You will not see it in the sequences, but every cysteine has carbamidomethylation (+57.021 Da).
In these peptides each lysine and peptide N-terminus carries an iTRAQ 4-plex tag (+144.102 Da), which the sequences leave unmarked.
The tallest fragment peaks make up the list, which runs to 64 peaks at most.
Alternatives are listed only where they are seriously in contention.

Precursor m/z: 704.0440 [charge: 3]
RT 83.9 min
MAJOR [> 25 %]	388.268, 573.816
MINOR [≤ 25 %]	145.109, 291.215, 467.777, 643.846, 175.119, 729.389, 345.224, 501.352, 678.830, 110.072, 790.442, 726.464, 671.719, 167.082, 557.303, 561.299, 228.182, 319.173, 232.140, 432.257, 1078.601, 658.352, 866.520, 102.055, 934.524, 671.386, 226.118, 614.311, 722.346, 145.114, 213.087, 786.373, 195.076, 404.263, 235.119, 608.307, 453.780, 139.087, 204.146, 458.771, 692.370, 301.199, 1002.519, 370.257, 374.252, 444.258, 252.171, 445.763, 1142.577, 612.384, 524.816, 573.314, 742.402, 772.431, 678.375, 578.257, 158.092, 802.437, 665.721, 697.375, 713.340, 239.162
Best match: SSIETKPDAS[Phospho]PQLPK
Assignment confidence: 99%
Chemical formula: C81[13C]9H153N21[15N]3O31P; Monoisotopic mass: 2109.1084 Da; Error: +0.8 ppm; Taxon: Mus musculus; Neutral mass: 2109.110 Da; Residues whose order the peaks leave open: T5-K6, P7-D8, A9-S10, P11-Q12
Fragment ions:
* 102.06 = immonium E
* 145.11 = whole tag
* 204.15 = a1
* 213.09 = internal PD
* 226.12 = internal PQ
* 232.14 = b1
* 291.22 = y1
* 319.17 = b2
* 370.26 = y2-H2O
* 374.25 = internal TK
* 388.27 = y2
* 404.26 = a3
* 432.26 = b3
* 458.77 = b6-H2O 2+
* 467.78 = b6 2+
* 501.35 = y3
* 561.30 = b4
* 573.82 = b8 2+
* 612.38 = y4-NH3
* 643.85 = b10-H3PO4 2+
* 671.39 = precursor-H3PO4 3+
* 671.72 = precursor-H3PO4 3+ iso1
* 692.37 = b11-H3PO4 2+
* 726.46 = y5
* 866.52 = y7-H3PO4
* 1078.60 = y9-H3PO4

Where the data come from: The origin of the sample is Mus musculus. Urea/thiourea lysis, reduction/alkylation, trypsin digestion, 4-plex iTRAQ labelling, phosphopeptide enrichment into single, multi and non-phosphorylated pools, offline HILIC fractionation (10 fractions), DDA on Q Exactive Plus. Sample details: material: primary astrocytes; extract: singly phosphorylated peptides; fraction: 2. Proteins were subjected to digestion with trypsin.